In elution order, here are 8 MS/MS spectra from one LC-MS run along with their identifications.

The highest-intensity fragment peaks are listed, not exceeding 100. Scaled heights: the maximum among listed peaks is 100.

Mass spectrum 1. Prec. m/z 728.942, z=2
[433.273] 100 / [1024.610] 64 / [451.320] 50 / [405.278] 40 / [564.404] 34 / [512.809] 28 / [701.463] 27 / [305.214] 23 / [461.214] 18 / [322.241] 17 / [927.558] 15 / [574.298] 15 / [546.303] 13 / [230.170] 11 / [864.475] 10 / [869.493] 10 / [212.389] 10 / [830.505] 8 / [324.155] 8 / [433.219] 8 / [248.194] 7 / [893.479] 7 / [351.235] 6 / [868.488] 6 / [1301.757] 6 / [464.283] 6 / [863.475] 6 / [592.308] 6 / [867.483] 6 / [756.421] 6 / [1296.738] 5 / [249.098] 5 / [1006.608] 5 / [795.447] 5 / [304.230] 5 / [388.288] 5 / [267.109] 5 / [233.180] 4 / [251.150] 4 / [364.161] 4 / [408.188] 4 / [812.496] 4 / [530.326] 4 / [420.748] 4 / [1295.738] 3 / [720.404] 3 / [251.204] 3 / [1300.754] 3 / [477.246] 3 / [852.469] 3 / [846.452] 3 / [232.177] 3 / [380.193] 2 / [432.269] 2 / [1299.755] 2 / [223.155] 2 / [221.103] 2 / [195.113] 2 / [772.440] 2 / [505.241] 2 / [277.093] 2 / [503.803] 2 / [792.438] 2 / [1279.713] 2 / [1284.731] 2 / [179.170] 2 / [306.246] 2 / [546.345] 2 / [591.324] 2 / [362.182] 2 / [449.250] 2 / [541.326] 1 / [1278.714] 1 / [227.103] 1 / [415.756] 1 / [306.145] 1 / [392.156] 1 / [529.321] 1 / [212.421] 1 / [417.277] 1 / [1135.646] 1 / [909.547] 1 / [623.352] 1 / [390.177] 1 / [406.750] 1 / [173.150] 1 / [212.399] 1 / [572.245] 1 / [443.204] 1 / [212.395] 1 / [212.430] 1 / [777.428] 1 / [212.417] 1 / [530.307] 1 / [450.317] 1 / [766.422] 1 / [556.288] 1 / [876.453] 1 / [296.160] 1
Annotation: 451.320 -> y1 +K(+304.21), 564.404 -> y2 +L, 701.463 -> y3 +H, 830.505 -> y4 +E, 415.756 -> y4++, 927.558 -> y5 +P, 464.283 -> y5++, 1024.610 -> y6 +P, 512.809 -> y6++, 433.273 -> b1 +(+304.21)-Q, 530.326 -> b2 +P, 756.421 -> b4 +PE, 893.479 -> b5 +H, 812.496 -> y4-H2O, 406.750 -> y4-H2O++, 909.547 -> y5-H2O, 1006.608 -> y6-H2O, 503.803 -> y6-H2O++, 876.453 -> b5-NH3, 405.278 -> a1, 195.113 -> int PP, 223.155 -> int HL-CO, 227.103 -> int PE, 249.098 -> int EH-H2O, 251.150 -> int HL, 267.109 -> int EH, 306.145 -> int PPE-H2O, 324.155 -> int PPE, 362.182 -> int EHL-H2O, 364.161 -> int PEH, 380.193 -> int EHL, 461.214 -> int PPEH, 477.246 -> int PEHL, 574.298 -> int PPEHL, 305.214 -> cleaved tag
Leading candidate: (+304.21)-QPPEHLK(+304.21), 98%
Modified residues: a TMTpro tag on the N-terminus and a TMTpro tag on K7; Elemental formula: C54[13C]14H111N13[15N]4O17; Matched intensity: 69%

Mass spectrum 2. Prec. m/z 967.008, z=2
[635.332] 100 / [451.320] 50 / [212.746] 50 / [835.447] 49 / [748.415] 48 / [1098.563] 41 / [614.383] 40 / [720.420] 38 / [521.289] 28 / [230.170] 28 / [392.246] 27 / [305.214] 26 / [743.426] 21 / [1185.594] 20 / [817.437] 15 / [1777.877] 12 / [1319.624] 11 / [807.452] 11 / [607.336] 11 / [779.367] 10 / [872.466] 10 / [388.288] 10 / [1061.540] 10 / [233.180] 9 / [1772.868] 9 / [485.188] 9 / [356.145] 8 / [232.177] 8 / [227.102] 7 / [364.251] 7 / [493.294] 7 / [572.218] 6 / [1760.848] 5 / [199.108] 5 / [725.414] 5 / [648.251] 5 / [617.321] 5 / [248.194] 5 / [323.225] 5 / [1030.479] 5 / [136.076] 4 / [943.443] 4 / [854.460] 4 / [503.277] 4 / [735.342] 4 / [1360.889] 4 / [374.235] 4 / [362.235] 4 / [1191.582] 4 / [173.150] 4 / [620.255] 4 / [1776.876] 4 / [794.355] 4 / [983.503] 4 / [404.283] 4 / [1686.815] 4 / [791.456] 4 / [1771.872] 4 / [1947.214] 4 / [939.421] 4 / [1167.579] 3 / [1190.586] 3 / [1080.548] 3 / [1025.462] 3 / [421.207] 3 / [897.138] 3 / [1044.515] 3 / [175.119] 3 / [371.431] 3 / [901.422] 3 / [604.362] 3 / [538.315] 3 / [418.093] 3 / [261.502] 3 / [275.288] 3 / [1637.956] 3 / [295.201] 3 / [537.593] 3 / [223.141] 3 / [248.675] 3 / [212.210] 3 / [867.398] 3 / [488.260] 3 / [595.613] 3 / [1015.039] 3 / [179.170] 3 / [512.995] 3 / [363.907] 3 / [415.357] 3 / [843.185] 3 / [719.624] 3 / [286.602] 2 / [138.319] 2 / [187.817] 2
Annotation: 451.320 -> y1 +K(+304.21), 614.383 -> y2 +Y, 743.426 -> y3 +E, 872.466 -> y4 +E, 1098.563 -> y6 +PE, 1185.594 -> y7 +S, 392.246 -> b1 +(+304.21)-S, 521.289 -> b2 +E, 635.332 -> b3 +N, 748.415 -> b4 +I, 835.447 -> b5 +S, 1061.540 -> b7 +PE, 1190.586 -> b8 +E, 1319.624 -> b9 +E, 725.414 -> y3-H2O, 854.460 -> y4-H2O, 983.503 -> y5-H2O, 1080.548 -> y6-H2O, 1167.579 -> y7-H2O, 503.277 -> b2-H2O, 617.321 -> b3-H2O, 817.437 -> b5-H2O, 1044.515 -> b7-NH3, 364.251 -> a1, 493.294 -> a2, 607.336 -> a3, 720.420 -> a4, 807.452 -> a5, 199.108 -> int PE-CO, 227.102 -> int PE, 356.145 -> int PEE, 485.188 -> int PEEE, 648.251 -> int PEEEY, 136.076 -> imm. Y, 305.214 -> cleaved tag, 1191.582 -> b8 isotope
Leading candidate: (+304.21)-SENISPEEEYK(+304.21), 99%
Modified residues: a TMTpro tag on the N-terminus and a TMTpro tag on K11; Elemental formula: C72[13C]14H135N15[15N]4O30; Matched intensity: 68%

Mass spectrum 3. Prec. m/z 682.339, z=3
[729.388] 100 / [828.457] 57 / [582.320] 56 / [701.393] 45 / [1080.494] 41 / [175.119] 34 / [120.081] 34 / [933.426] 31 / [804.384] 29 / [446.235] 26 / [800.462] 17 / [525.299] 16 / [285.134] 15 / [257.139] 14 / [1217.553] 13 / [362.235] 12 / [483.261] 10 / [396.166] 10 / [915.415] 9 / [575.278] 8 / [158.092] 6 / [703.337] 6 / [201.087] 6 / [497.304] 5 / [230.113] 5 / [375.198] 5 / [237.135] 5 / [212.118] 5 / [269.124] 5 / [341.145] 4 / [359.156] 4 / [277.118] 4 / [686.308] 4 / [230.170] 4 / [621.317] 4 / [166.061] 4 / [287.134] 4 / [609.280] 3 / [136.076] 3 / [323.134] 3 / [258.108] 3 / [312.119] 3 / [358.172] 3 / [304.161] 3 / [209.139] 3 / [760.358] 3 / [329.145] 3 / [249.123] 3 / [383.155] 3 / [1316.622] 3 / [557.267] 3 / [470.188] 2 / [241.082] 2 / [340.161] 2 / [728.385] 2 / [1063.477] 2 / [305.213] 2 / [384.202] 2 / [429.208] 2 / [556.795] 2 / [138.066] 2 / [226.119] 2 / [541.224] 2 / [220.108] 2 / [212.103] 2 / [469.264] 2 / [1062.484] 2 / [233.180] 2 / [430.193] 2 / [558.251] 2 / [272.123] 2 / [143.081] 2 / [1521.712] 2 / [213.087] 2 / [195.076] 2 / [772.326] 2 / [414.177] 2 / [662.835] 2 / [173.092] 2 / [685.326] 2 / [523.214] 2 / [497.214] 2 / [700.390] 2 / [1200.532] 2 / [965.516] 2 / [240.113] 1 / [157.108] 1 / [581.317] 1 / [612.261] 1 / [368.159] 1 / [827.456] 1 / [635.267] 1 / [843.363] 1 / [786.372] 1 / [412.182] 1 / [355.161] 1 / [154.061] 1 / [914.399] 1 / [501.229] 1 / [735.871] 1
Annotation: 175.119 -> y1 +R, 304.161 -> y2 +E, 375.198 -> y3 +A, 446.235 -> y4 +A, 575.278 -> y5 +E, 703.337 -> y6 +Q, 804.384 -> y7 +T, 933.426 -> y8 +E, 1080.494 -> y9 +F, 1217.553 -> y10 +H, 609.280 -> y10++, 1316.622 -> y11 +V, 362.235 -> b1 +(+304.21)-G, 525.299 -> b2 +Y, 582.320 -> b3 +G, 729.388 -> b4 +F, 828.457 -> b5 +V, 965.516 -> b6 +H, 483.261 -> b6++, 556.795 -> b7++ +F, 621.317 -> b8++ +E, 735.871 -> b10++ +TQ, 157.108 -> y1-H2O, 158.092 -> y1-NH3, 287.134 -> y2-NH3, 358.172 -> y3-NH3, 429.208 -> y4-NH3, 557.267 -> y5-H2O, 558.251 -> y5-NH3, 685.326 -> y6-H2O, 686.308 -> y6-NH3, 786.372 -> y7-H2O, 915.415 -> y8-H2O, 1062.484 -> y9-H2O, 1063.477 -> y9-NH3, 1200.532 -> y10-NH3, 662.835 -> b9-H2O++, 497.304 -> a2, 701.393 -> a4, 800.462 -> a5, 143.081 -> int AA, 173.092 -> int EA-CO, 201.087 -> int EA, 209.139 -> int VH-CO, 212.103 -> int TQ-H2O, 230.113 -> int TQ, 237.135 -> int VH, 249.123 -> int FE-CO, 257.139 -> int HF-CO, 258.108 -> int QE, 272.123 -> int EAA, 277.118 -> int FE, 285.134 -> int HF, 329.145 -> int QEA, 341.145 -> int ETQ-H2O, 359.156 -> int ETQ, 368.159 -> int YGF, 384.202 -> int FVH, 396.166 -> int HFE-H2O, 414.177 -> int HFE, 430.193 -> int TQEA, 120.081 -> imm. F, 136.076 -> imm. Y, 305.213 -> cleaved tag
Leading candidate: (+304.21)-GYGFVHFETQEAAER, 99%
Modified residues: a TMTpro tag on the N-terminus; Elemental formula: C86[13C]7H134N22[15N]2O28; Matched intensity: 90%

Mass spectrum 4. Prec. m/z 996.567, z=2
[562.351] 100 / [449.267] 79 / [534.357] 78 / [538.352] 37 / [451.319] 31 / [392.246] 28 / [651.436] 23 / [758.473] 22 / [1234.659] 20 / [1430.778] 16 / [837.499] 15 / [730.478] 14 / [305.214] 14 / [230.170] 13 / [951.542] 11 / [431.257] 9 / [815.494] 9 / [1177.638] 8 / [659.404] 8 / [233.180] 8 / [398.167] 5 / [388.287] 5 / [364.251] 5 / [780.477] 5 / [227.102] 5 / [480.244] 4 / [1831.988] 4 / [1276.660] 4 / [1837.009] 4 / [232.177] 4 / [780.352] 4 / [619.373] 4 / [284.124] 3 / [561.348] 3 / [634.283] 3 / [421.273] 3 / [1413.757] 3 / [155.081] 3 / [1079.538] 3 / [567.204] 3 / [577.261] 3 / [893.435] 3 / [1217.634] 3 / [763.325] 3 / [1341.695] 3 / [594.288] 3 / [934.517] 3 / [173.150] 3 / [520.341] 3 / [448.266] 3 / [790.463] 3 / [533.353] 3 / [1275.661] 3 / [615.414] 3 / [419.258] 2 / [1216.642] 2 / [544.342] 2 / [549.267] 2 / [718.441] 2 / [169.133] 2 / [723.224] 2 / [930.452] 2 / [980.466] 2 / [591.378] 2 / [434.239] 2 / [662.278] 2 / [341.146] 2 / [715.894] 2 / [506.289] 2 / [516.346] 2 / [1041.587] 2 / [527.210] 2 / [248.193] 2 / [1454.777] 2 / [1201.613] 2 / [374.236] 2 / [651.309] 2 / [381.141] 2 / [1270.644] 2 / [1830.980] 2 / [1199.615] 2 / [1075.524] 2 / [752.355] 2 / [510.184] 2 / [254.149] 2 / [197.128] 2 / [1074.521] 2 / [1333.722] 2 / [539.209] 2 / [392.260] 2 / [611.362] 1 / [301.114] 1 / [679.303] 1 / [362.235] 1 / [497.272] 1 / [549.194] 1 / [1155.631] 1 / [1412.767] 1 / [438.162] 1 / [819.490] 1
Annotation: 451.319 -> y1 +K(+304.21), 538.352 -> y2 +S, 651.436 -> y3 +L, 780.477 -> y4 +E, 837.499 -> y5 +G, 951.542 -> y6 +N, 1177.638 -> y8 +PE, 1234.659 -> y9 +G, 1333.722 -> y10 +V, 1430.778 -> y11 +P, 715.894 -> y11++, 392.246 -> b1 +(+304.21)-S, 449.267 -> b2 +G, 562.351 -> b3 +L, 659.404 -> b4 +P, 758.473 -> b5 +V, 815.494 -> b6 +G, 1041.587 -> b8 +PE, 1155.631 -> b9 +N, 1341.695 -> b11 +GE, 1454.777 -> b12 +L, 520.341 -> y2-H2O, 819.490 -> y5-H2O, 934.517 -> y6-NH3, 1216.642 -> y9-H2O, 1217.634 -> y9-NH3, 1412.767 -> y11-H2O, 1413.757 -> y11-NH3, 431.257 -> b2-H2O, 544.342 -> b3-H2O, 364.251 -> a1, 421.273 -> a2, 534.357 -> a3, 730.478 -> a5, 155.081 -> int GP, 169.133 -> int PV-CO, 197.128 -> int PV, 227.102 -> int PE, 254.149 -> int PVG, 284.124 -> int GPE, 301.114 -> int ENG, 341.146 -> int PEN, 398.167 -> int GPEN, 480.244 -> int PVGPE, 527.210 -> int PENGE, 594.288 -> int PVGPEN, 305.214 -> cleaved tag
Leading candidate: (+304.21)-SGLPVGPENGELSK(+304.21), 99%
Modified residues: a TMTpro tag on the N-terminus and a TMTpro tag on K14; Elemental formula: C75[13C]14H148N18[15N]4O28; Matched intensity: 81%

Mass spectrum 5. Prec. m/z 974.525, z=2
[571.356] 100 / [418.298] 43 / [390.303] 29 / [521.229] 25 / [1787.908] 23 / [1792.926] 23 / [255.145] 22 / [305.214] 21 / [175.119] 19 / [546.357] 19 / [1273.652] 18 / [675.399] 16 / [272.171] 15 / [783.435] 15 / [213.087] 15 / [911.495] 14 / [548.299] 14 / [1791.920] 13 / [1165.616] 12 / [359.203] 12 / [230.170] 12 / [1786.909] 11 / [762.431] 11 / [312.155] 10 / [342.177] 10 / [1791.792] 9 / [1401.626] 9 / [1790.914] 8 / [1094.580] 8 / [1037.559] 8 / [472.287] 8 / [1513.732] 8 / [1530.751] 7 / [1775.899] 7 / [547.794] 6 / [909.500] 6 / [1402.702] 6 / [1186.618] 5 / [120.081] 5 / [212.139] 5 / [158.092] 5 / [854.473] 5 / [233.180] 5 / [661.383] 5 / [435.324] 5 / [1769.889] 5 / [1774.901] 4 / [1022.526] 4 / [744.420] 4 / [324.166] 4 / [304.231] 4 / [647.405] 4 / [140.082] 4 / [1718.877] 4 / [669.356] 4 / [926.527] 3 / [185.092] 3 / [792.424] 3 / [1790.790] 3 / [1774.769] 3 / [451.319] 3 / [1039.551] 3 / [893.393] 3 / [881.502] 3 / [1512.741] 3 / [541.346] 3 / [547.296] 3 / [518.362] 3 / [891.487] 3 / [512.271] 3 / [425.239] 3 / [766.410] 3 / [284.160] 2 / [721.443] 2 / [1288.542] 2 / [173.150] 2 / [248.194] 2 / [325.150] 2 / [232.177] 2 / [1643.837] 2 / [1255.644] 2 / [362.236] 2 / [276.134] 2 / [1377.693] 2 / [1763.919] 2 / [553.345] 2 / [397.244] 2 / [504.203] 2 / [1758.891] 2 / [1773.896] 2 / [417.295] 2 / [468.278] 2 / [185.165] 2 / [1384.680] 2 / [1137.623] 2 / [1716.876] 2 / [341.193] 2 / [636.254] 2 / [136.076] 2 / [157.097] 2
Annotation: 175.119 -> y1 +R, 272.171 -> y2 +P, 359.203 -> y3 +S, 472.287 -> y4 +I, 571.356 -> y5 +V, 783.435 -> y7 +PD, 854.473 -> y8 +A, 911.495 -> y9 +G, 1039.551 -> y10 +Q, 1186.618 -> y11 +F, 1273.652 -> y12 +S, 1402.702 -> y13 +E, 1530.751 -> y14 +Q, 418.298 -> b1 +(+304.21)-L, 546.357 -> b2 +Q, 675.399 -> b3 +E, 762.431 -> b4 +S, 909.500 -> b5 +F, 1037.559 -> b6 +Q, 1094.580 -> b7 +G, 1165.616 -> b8 +A, 1377.693 -> b10 +PD, 158.092 -> y1-NH3, 255.145 -> y2-NH3, 341.193 -> y3-H2O, 342.177 -> y3-NH3, 553.345 -> y5-H2O, 669.356 -> y6-NH3, 766.410 -> y7-NH3, 1022.526 -> y10-NH3, 1255.644 -> y12-H2O, 1384.680 -> y13-H2O, 1512.741 -> y14-H2O, 1513.732 -> y14-NH3, 744.420 -> b4-H2O, 891.487 -> b5-H2O, 390.303 -> a1, 518.362 -> a2, 647.405 -> a3, 881.502 -> a5, 1137.623 -> a8, 157.097 -> int SP-CO, 185.092 -> int SP, 213.087 -> int PD, 276.134 -> int FQ, 312.155 -> int PDV, 397.244 -> int VISP, 425.239 -> int PDVI, 512.271 -> int PDVIS, 120.081 -> imm. F, 305.214 -> cleaved tag
Leading candidate: (+304.21)-LQESFQGAPDVISPR, 99%
Modified residues: a TMTpro tag on the N-terminus; Elemental formula: C80[13C]7H139N21[15N]2O27; Matched intensity: 66%

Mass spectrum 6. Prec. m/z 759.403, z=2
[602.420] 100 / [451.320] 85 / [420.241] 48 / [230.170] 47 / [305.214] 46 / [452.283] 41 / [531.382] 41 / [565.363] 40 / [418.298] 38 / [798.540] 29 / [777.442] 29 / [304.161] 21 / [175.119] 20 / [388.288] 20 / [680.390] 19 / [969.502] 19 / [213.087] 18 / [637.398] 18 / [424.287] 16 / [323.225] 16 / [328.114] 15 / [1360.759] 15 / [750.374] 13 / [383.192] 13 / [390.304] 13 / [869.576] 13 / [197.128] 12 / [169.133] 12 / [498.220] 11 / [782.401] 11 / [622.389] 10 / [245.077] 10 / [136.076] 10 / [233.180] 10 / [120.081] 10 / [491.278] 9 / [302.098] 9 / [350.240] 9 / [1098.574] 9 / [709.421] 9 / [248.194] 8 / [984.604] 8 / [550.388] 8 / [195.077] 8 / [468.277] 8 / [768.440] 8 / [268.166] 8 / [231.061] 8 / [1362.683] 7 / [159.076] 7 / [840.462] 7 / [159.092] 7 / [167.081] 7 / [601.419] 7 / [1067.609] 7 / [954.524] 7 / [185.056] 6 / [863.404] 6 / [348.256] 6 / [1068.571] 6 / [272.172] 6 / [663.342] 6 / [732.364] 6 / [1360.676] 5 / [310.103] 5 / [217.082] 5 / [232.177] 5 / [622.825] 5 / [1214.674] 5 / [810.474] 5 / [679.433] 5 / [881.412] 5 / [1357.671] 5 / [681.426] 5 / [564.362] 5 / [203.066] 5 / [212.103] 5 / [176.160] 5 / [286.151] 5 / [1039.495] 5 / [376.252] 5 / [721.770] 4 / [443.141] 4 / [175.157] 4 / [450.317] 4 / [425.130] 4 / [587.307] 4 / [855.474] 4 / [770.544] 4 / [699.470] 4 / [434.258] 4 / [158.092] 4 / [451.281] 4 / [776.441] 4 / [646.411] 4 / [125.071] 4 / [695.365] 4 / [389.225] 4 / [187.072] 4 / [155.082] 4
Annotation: 451.320 -> y1 +K(+304.21), 637.398 -> y2 +W, 768.440 -> y3 +M, 855.474 -> y4 +S, 1098.574 -> y6 +WG, 420.241 -> b1 +(+304.21)-D, 663.342 -> b3 +WG, 750.374 -> b4 +S, 881.412 -> b5 +M, 732.364 -> b4-H2O, 863.404 -> b5-H2O, 159.092 -> imm. W, 305.214 -> cleaved tag
Leading candidate: (+304.21)-DWGSMWK(+304.21), 90%
Modified residues: a TMTpro tag on the N-terminus and a TMTpro tag on K7; Elemental formula: C58[13C]14H106N12[15N]4O17S; Matched intensity: 21%

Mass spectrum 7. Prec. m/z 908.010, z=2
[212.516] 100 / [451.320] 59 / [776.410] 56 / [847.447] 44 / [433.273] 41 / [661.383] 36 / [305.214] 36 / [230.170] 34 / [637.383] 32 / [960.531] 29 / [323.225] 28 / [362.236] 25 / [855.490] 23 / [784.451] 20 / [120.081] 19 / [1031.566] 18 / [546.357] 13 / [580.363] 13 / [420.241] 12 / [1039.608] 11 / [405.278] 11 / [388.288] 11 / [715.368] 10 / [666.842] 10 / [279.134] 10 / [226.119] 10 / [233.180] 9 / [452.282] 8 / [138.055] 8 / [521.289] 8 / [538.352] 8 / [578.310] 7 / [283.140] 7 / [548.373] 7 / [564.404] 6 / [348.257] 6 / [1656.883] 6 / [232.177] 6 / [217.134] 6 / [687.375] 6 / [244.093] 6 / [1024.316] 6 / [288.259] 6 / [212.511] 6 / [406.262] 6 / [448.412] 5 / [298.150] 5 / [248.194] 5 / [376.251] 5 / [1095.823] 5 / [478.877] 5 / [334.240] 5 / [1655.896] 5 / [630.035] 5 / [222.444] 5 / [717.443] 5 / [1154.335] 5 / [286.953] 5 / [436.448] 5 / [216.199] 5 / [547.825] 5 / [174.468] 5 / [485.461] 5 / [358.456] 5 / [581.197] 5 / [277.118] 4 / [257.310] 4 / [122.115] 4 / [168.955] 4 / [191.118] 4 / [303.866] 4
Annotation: 451.320 -> y1 +K(+304.21), 580.363 -> y2 +E, 637.383 -> y3 +G, 784.451 -> y4 +F, 855.490 -> y5 +A, 1039.608 -> y7 +AI, 362.236 -> b1 +(+304.21)-G, 433.273 -> b2 +A, 546.357 -> b3 +L, 661.383 -> b4 +D, 776.410 -> b5 +D, 847.447 -> b6 +A, 960.531 -> b7 +I, 1031.566 -> b8 +A, 334.240 -> a1, 405.278 -> a2, 120.081 -> imm. F, 305.214 -> cleaved tag
Leading candidate: (+304.21)-GALDDAIAFGEK(+304.21), 99%
Modified residues: a TMTpro tag on the N-terminus and a TMTpro tag on K12; Elemental formula: C69[13C]14H133N15[15N]4O25; Matched intensity: 51%

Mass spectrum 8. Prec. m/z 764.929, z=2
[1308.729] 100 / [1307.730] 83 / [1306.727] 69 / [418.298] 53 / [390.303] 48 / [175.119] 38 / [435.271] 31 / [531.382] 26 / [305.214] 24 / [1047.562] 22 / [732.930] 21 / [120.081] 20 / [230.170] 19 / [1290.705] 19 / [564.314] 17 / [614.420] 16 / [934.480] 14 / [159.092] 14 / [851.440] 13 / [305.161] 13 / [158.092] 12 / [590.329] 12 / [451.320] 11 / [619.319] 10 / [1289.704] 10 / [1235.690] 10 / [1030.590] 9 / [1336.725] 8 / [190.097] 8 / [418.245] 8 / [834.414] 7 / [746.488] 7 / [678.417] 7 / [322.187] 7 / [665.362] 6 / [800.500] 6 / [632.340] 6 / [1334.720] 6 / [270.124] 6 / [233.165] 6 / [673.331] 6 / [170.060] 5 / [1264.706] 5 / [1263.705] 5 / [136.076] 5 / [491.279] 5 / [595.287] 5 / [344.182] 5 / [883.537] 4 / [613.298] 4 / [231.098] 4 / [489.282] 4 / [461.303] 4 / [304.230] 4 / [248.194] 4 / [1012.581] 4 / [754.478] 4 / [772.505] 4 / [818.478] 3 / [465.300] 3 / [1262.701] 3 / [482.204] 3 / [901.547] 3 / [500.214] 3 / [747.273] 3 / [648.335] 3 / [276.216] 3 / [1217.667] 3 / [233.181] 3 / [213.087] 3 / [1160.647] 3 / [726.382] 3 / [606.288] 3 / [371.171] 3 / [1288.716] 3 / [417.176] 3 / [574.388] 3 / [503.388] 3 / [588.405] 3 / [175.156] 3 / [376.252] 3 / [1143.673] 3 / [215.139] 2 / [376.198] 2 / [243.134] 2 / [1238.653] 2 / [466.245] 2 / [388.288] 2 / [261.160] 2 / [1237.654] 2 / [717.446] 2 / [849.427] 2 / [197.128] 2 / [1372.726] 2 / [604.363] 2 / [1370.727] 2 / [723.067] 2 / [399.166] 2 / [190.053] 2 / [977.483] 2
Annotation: 175.119 -> y1 +R, 322.187 -> y2 +F, 435.271 -> y3 +L, 564.314 -> y4 +E, 665.362 -> y5 +T, 851.440 -> y6 +W, 418.298 -> b1 +(+304.21)-I, 531.382 -> b2 +L, 678.417 -> b3 +M(+15.99), 158.092 -> y1-NH3, 305.161 -> y2-NH3, 418.245 -> y3-NH3, 648.335 -> y5-NH3, 834.414 -> y6-NH3, 934.480 -> y7-CH4SO, 1047.562 -> y8-CH4SO, 614.420 -> b3-CH4SO, 800.500 -> b4-CH4SO, 901.547 -> b5-CH4SO, 1030.590 -> b6-CH4SO, 1143.673 -> b7-CH4SO, 1336.725 -> b8-H2O, 390.303 -> a1, 503.388 -> a2, 732.930 -> precursor-CH4SO++, 344.182 -> int TEL, 399.166 -> int WTE-H2O, 417.176 -> int WTE, 120.081 -> imm. F, 159.092 -> imm. W, 305.214 -> cleaved tag
Leading candidate: (+304.21)-ILM(+15.99)WTELFR, 99%
Modified residues: a TMTpro tag on the N-terminus and oxidation on M3; Elemental formula: C66[13C]7H114N14[15N]2O17S; Matched intensity: 45%

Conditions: Sampled organism(s): Rattus norvegicus. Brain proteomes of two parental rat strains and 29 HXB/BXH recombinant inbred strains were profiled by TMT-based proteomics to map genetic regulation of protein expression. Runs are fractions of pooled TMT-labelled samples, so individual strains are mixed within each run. Protease: trypsin. Instrument used: Orbitrap Fusion. Fragmentation used: HCD.